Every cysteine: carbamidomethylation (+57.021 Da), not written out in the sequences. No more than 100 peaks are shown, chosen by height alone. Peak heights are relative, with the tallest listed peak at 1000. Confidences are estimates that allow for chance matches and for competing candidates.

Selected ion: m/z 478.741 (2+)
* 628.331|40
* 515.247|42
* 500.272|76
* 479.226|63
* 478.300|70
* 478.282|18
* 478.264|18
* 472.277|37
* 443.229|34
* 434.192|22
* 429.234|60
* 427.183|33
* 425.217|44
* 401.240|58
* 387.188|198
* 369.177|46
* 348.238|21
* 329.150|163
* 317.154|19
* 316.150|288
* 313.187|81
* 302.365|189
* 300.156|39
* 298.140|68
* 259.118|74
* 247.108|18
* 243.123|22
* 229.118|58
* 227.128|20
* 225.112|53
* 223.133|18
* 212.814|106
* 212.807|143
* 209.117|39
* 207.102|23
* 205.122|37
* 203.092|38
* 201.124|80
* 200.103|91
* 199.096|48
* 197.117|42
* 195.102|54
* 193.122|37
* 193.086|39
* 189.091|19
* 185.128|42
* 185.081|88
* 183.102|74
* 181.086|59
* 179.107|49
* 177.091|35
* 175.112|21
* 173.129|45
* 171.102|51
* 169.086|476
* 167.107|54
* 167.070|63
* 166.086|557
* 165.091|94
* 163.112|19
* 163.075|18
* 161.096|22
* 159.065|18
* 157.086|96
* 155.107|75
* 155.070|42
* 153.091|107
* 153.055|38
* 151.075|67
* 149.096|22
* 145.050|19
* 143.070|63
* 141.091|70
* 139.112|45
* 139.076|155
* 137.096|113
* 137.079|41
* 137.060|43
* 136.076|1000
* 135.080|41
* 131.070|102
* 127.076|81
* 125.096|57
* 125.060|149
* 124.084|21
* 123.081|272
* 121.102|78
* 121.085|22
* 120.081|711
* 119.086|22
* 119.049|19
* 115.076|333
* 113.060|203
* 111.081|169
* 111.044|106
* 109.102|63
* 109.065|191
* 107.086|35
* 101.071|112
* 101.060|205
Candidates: {"ISDLAQYF": 0.98}
Calculated mass: 955.4651 Da | Matched intensity: 39% | Cleavages seen: 6 of 7 | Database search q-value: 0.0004 | Neutral mass: 955.467 Da | Specificity: one end was not made by the enzyme
What each peak is:
166.086: y1 +F
329.150: y2 +Y
201.124: b2 +IS
316.150: b3 +D
429.234: b4 +L
500.272: b5 +A
628.331: b6 +Q
298.140: b3-H2O
173.129: a2
401.240: a4
472.277: a5
300.156: int. DLA
313.187: int. LAQ
387.188: int. SDLA
101.071: Imm-Q
120.081: Imm-F
136.076: Imm-Y
121.085: Imm-F isotope
137.079: Imm-Y isotope
317.154: b3 isotope

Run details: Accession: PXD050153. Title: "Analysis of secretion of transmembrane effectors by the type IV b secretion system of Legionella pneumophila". The material is from Legionella pneumophila. The peptides result from digestion with trypsin. Setup: Q Exactive, HCD.